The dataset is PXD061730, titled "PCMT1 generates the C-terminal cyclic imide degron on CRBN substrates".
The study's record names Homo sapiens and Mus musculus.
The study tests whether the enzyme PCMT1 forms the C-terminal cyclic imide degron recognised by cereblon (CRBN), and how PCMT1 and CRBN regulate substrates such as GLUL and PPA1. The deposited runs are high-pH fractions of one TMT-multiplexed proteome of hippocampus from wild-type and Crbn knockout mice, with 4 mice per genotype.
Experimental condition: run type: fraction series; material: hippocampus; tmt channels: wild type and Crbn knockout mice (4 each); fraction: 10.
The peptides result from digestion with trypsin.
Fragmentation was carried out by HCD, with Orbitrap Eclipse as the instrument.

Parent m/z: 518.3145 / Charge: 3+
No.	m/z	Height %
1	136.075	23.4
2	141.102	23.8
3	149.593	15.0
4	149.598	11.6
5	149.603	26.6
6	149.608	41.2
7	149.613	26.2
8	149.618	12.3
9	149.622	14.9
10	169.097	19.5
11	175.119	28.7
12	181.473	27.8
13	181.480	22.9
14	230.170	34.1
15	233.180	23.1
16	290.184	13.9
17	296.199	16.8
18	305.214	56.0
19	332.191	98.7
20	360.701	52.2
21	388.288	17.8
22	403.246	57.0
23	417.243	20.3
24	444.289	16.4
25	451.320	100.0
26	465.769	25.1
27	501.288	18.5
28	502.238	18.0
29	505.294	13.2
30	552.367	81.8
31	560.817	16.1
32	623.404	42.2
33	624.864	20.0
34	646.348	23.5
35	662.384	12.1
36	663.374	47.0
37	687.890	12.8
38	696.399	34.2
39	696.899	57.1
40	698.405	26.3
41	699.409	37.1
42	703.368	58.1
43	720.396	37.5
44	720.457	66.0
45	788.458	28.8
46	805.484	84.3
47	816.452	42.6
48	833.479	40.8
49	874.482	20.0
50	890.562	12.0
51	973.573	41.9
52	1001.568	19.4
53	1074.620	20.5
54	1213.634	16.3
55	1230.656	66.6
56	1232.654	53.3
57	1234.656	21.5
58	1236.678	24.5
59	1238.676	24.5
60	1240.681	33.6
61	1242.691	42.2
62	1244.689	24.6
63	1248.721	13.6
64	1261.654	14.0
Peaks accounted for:
ion	m/z
y1 +K(tmtpro)	451.320
y2 +T	552.367
y3 +A	623.404
y4 +P	720.457
y6 +GL	890.562
b3 +(tmtpro)-RSN(deam)	663.374
b3^2	332.191
b4 +G	720.396
b4^2	360.701
b5 +L	833.479
b5^2	417.243
b6^2 +P	465.769
b7 +A	1001.568
b7^2	501.288
y8-H2O	1074.620
b3-NH3	646.348
b4-NH3	703.368
b5-NH3	816.452
a5	805.484
a7	973.573
cleaved tag	305.214
Potential peptides:
* (tmtpro)-RSN(deam)GLPATK(tmtpro) 0.95
PTMs: a TMTpro tag on the N-terminus, deamidation on N3 and a TMTpro tag on K9 | Formula: C55[13C]14H119N15[15N]4O20 | Precursor error: -0.8 ppm | Intensity explained: 47%